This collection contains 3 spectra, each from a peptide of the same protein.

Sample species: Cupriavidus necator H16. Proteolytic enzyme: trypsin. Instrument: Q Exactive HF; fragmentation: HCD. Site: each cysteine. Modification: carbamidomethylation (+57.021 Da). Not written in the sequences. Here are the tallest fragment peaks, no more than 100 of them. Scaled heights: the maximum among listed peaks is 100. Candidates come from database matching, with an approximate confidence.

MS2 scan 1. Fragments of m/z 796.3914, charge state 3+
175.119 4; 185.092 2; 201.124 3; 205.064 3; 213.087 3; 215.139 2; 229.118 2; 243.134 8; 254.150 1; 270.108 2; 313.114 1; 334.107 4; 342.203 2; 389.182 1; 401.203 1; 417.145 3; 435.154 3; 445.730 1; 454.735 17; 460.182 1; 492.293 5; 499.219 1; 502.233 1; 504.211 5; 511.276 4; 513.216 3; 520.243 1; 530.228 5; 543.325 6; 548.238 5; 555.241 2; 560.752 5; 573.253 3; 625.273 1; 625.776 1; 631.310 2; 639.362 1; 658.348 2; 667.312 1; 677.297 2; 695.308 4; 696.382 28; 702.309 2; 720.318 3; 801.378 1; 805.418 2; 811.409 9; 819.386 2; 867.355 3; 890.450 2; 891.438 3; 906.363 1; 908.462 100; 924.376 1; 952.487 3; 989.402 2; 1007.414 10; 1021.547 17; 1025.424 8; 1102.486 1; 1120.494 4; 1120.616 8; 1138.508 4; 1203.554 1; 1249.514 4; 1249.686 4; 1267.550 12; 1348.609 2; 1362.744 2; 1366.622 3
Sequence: M(ox)GETIFGDGTLEVLPDGFGFLR - 99%
Ions assigned:
m/z 175.119: y1
m/z 185.092: internal PD-CO
m/z 201.124: internal EV-CO
m/z 205.064: b2
m/z 213.087: internal PD
m/z 215.139: internal TI
m/z 229.118: internal EV
m/z 243.134: internal LE
m/z 270.108: b3-CH4SO
m/z 334.107: b3
m/z 342.203: internal LEV
m/z 401.203: internal GETI
m/z 417.145: b4-H2O
m/z 435.154: b4
m/z 445.730: y8-H2O++
m/z 454.735: y8++
m/z 492.293: y4
m/z 511.276: y9++
m/z 520.243: a5
m/z 530.228: b5-H2O
m/z 548.238: b5
m/z 631.310: b6-CH4SO
m/z 639.362: y5
m/z 667.312: a6
m/z 677.297: b6-H2O
m/z 695.308: b6
m/z 696.382: y6
m/z 811.409: y7
m/z 867.355: b8
m/z 890.450: y8-H2O
m/z 891.438: y8-NH3
m/z 906.363: b9-H2O
m/z 908.462: y8
m/z 924.376: b9
m/z 1007.414: b10-H2O
m/z 1021.547: y9
m/z 1025.424: b10
m/z 1120.494: b11-H2O
m/z 1120.616: y10
m/z 1138.508: b11
m/z 1203.554: b12-CH4SO
m/z 1267.550: b12
m/z 1348.609: b13-H2O
m/z 1362.744: y12
m/z 1366.622: b13

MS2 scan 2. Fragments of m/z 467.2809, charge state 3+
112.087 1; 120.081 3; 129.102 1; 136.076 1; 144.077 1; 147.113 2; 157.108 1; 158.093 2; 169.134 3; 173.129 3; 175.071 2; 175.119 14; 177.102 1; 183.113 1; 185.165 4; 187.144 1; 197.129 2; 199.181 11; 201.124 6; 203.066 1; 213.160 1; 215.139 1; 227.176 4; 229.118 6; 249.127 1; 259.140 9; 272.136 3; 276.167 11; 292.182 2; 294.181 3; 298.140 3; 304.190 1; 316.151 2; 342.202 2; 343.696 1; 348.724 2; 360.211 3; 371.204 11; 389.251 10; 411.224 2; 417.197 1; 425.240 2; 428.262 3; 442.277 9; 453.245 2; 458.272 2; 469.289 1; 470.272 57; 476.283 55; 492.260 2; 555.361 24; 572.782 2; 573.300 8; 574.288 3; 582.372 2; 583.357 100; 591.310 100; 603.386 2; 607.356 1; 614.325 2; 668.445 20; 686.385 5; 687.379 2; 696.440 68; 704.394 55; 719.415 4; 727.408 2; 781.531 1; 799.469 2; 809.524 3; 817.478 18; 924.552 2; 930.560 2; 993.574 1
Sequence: RDVVILLDSITR - 99%
Ions assigned:
m/z 112.087: imm(R-NH3)
m/z 157.108: y1-H2O
m/z 158.093: y1-NH3
m/z 173.129: internal SI-CO
m/z 175.071: internal DS-CO
m/z 175.119: y1
m/z 177.102: b3-H2O++
m/z 183.113: internal SI-H2O
m/z 185.165: internal VI-CO
m/z 187.144: internal IT-CO
m/z 197.129: internal IT-H2O
m/z 199.181: internal IL-CO
m/z 201.124: internal SI
m/z 203.066: internal DS
m/z 213.160: internal VI
m/z 215.139: internal IT
m/z 227.176: internal IL
m/z 229.118: internal LD
m/z 259.140: y2-NH3
m/z 272.136: b2
m/z 276.167: y2
m/z 292.182: b5++
m/z 298.140: internal LDS-H2O
m/z 316.151: internal LDS
m/z 342.202: internal LLD
m/z 343.696: y6-H2O++
m/z 348.724: b6++
m/z 371.204: b3
m/z 389.251: y3
m/z 417.197: internal DSIT
m/z 442.277: a4
m/z 453.245: b4-NH3
m/z 458.272: y4-H2O
m/z 470.272: b4
m/z 476.283: y4
m/z 555.361: a5
m/z 573.300: y5-H2O
m/z 574.288: y5-NH3
m/z 583.357: b5
m/z 591.310: y5
m/z 668.445: a6
m/z 686.385: y6-H2O
m/z 696.440: b6
m/z 704.394: y6
m/z 781.531: a7
m/z 799.469: y7-H2O
m/z 809.524: b7
m/z 817.478: y7
m/z 924.552: b8
m/z 930.560: y8
m/z 993.574: b9-H2O

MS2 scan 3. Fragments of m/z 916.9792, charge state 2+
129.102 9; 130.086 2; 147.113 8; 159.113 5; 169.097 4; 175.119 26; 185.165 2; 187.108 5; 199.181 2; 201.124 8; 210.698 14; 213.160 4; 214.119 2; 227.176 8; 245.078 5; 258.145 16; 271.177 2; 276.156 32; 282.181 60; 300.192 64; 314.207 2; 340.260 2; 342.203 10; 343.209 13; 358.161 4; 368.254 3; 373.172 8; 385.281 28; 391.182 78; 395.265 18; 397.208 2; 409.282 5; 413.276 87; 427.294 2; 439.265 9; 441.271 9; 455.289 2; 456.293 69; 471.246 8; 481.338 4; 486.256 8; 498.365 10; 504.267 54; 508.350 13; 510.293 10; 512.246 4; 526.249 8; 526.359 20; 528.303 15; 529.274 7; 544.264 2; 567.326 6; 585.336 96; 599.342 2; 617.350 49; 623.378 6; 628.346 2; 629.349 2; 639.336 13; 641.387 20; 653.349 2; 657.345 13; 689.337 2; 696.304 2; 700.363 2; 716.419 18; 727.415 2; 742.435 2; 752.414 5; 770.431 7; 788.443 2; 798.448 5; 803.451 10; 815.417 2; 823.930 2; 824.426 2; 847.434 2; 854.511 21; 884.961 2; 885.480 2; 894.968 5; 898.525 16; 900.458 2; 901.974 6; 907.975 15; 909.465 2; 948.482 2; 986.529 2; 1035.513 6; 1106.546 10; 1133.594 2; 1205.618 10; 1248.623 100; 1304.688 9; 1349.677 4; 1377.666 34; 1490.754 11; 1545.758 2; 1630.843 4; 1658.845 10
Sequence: SVRGEVVASTFDEPAIR - 99%
Ions assigned:
m/z 159.113: a2
m/z 169.097: b2-H2O
m/z 175.119: y1
m/z 187.108: b2
m/z 258.145: internal VAS
m/z 271.177: y2-NH3
m/z 282.181: internal PAI
m/z 343.209: b3
m/z 439.265: y4-NH3
m/z 456.293: y4
m/z 512.246: b5-NH3
m/z 529.274: b5
m/z 567.326: y5-H2O
m/z 585.336: y5
m/z 628.346: b6
m/z 689.337: b13++
m/z 700.363: y6
m/z 727.415: b7
m/z 798.448: b8
m/z 815.417: y15-NH3++
m/z 823.930: y15++
m/z 824.426: y15++ iso1
m/z 847.434: y7
m/z 885.480: b9
m/z 907.975: precursor-H2O++
m/z 948.482: y8
m/z 986.529: b10
m/z 1035.513: y9
m/z 1106.546: y10
m/z 1133.594: b11
m/z 1205.618: y11
m/z 1248.623: b12
m/z 1304.688: y12
m/z 1349.677: a13
m/z 1377.666: b13
m/z 1490.754: y14
m/z 1545.758: b15
m/z 1630.843: a16
m/z 1658.845: b16

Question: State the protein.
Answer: Transcription termination factor Rho (rho, A0AAE5ZEC5).

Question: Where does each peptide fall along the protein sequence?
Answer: MGETIFGDGTLEVLPDGFGFLR (45-66), SVRGEVVASTFDEPAIR (222-238), RDVVILLDSITR (258-269).

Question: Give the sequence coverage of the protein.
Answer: The coverage comes to 51 of 420 residues, or 12%.